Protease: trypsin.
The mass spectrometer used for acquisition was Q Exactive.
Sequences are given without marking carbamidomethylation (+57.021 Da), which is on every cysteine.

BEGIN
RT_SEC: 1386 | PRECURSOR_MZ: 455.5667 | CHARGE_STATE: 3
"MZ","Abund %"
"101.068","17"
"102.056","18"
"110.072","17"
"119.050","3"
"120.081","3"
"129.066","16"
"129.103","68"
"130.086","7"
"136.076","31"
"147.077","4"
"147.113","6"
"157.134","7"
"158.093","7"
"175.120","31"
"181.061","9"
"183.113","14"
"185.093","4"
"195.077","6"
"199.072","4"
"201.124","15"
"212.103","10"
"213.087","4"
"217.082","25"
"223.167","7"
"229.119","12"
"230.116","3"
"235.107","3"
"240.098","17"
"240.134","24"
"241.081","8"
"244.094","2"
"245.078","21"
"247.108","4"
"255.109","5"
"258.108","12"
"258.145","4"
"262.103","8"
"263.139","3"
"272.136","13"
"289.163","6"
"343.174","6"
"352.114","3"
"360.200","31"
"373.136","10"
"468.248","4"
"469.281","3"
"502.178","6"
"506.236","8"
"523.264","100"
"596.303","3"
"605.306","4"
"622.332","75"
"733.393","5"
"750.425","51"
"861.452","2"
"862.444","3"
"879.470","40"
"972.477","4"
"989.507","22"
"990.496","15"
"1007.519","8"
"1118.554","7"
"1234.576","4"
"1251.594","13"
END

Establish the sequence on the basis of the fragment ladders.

Precursor m/z 455.5667 at 3+ works out to 1363.678 Da neutral mass.

y ions read from the C-terminal end; the starting point is water plus a proton (19.018):
y1 175.120: +156.102 = R
y2 289.163: +114.043 = N
y3 360.200: +71.037 = A
y4 523.264: +163.064 = Y
y5 622.332: +99.068 = V
y6 750.425: +128.093 = K
y7 879.470: +129.045 = E
y? 1251.594: +372.124 = a stretch that the mass alone does not identify
Interval from the last y ion to the full peptide (MH+): 113.09 = L/I

The steps fix L<372.124>EKVYANR, where a mass stands for residues that they leave open. I and L are not distinguished.

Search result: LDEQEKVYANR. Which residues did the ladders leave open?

372.124 = DEQ (calculated 372.128)
Total: 1363.673 Da calculated, 1363.678 Da from the precursor.

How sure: almost certain
Interpreted peaks: 102.056 -> E immonium; 136.076 -> Y immonium; 158.093 -> y1-17; 175.120 -> y1; 201.124 -> a2; 217.082 -> int DE-28; 229.119 -> b2; 230.116 -> int EQ-28; 235.107 -> int YA; 240.098 -> int EQ-18; 240.134 -> int EK-18; 245.078 -> int DE; 258.108 -> int EQ; 258.145 -> int EK; 263.139 -> int VY; 272.136 -> y2-17; 289.163 -> y2; 343.174 -> y3-17; 360.200 -> y3; 373.136 -> int DEQ; 502.178 -> int DEQE; 506.236 -> y4-17; 523.264 -> y4; 605.306 -> y5-17; 622.332 -> y5; 750.425 -> y6; 861.452 -> y7-18; 862.444 -> y7-17; 879.470 -> y7; 990.496 -> y8-17; 1118.554 -> y9-18; 1234.576 -> y10-17; 1251.594 -> y10